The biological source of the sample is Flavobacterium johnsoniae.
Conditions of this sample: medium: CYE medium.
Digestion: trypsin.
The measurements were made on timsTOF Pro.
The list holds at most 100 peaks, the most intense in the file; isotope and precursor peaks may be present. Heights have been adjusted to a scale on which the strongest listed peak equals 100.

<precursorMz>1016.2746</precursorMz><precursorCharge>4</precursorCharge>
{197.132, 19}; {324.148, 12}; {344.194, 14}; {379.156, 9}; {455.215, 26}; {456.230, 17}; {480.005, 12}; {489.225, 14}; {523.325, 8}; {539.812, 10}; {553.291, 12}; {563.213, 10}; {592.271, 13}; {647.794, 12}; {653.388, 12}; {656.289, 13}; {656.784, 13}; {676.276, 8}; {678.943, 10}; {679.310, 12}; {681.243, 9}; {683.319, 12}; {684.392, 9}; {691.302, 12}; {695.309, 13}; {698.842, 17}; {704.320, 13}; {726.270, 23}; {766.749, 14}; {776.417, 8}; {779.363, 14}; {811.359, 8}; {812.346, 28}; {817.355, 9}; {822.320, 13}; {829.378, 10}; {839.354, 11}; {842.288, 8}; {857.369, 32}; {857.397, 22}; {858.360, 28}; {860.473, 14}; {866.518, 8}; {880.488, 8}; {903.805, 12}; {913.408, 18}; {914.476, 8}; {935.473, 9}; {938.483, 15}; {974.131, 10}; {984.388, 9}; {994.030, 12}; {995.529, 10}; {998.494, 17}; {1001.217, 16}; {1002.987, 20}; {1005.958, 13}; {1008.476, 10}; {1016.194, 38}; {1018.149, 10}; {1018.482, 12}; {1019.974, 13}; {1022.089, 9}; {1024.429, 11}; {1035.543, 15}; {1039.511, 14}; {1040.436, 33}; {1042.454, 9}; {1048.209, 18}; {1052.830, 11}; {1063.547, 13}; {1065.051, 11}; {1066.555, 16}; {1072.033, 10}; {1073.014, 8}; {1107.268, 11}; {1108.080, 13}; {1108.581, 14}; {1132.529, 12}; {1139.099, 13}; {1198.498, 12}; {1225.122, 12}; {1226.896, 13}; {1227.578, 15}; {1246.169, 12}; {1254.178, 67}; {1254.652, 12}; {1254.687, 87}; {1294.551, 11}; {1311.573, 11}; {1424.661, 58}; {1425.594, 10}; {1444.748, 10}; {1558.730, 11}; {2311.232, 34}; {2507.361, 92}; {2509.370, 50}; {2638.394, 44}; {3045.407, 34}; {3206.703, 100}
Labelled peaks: [(523.325, "PVVNL internal"), (553.291, "y10 2+"), (726.270, "b6-H2O"), (839.354, "b7-H2O"), (857.369, "b7"), (1024.429, "b9-NH3"), (1254.178, "y23 2+"), (1254.687, "y23 2+ M+1"), (1294.551, "b12-NH3"), (1311.573, "b12"), (1424.661, "b13"), (2311.232, "y21"), (2507.361, "y23"), (2638.394, "y24")]
Call: YDYSNTLPSAAQLMPVVNLNNPLNTIIGNPDLHPVEK - uncertain, 60%
Observed mass: 4061.069 Da